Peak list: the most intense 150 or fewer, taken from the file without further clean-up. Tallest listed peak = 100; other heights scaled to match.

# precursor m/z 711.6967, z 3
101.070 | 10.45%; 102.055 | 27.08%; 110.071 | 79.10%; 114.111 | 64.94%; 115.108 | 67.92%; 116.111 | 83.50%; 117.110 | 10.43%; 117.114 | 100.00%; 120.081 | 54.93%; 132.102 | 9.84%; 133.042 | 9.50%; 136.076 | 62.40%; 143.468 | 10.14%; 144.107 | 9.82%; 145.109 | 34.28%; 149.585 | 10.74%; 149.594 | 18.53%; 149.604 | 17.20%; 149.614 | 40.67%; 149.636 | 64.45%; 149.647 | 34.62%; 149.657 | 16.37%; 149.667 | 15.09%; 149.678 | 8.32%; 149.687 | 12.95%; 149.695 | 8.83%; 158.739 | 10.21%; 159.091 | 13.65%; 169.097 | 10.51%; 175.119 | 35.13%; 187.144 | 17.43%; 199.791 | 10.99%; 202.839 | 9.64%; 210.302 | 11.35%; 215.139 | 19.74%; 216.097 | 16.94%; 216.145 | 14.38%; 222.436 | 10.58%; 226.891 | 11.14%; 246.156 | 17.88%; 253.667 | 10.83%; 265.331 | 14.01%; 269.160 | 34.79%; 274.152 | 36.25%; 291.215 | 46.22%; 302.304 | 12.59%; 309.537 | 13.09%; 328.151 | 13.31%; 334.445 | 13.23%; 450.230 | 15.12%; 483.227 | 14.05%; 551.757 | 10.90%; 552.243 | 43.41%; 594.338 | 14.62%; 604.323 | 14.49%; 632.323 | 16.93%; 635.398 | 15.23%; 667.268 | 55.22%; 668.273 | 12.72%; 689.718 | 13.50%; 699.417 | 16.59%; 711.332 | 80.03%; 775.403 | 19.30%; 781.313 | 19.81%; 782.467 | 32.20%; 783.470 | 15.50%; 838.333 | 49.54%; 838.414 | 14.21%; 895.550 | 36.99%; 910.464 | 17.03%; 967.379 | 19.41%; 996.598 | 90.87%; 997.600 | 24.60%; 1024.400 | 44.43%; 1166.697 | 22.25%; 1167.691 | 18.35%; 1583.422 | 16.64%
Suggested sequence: [iTRAQ4plex]-EYDDNGEGITIFRPLHL (99%)
Mods: an iTRAQ 4-plex tag on the N-terminus
Elemental formula: C93[13C]3H145N24[15N]O30
Precursor error: +1.1 ppm
Matched intensity: 60%
Backbone bonds with an ion: 13 of 16
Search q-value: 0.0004
Source protein: Protein disulfide-isomerase A3 (Pdia3, P27773)
Protein positions: 195-211
Protein's organism: Mus musculus
Stretches of unproven order: Y2-D3, R13-L15
Annotated peaks:
mz,ion
132.10,y1
269.16,y2
635.40,y5
782.47,y6
895.55,y7
996.60,y8
1166.70,y10
274.15,b1
552.24,b3
667.27,b4
781.31,b5
838.33,b6
967.38,b7
1024.40,b8
246.16,a1
187.14,int IT-CO
215.14,int IT
102.06,imm E
110.07,imm H
120.08,imm F
136.08,imm Y
145.11,intact tag
114.11,reporter
115.11,reporter
116.11,reporter
117.11,reporter
117.11,reporter
668.27,b4 M+1
783.47,y6 M+1
997.60,y8 M+1
1167.69,y10 M+1

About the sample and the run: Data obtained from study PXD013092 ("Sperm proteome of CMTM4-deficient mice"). The biological material was derived from Mus musculus. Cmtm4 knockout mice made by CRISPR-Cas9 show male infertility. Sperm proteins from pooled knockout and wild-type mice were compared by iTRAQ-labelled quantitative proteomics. Sample conditions: material: sperm; itraq mix: Cmtm4 knockout and wild type. Peptides were produced with trypsin as the protease. Data acquired on Q Exactive.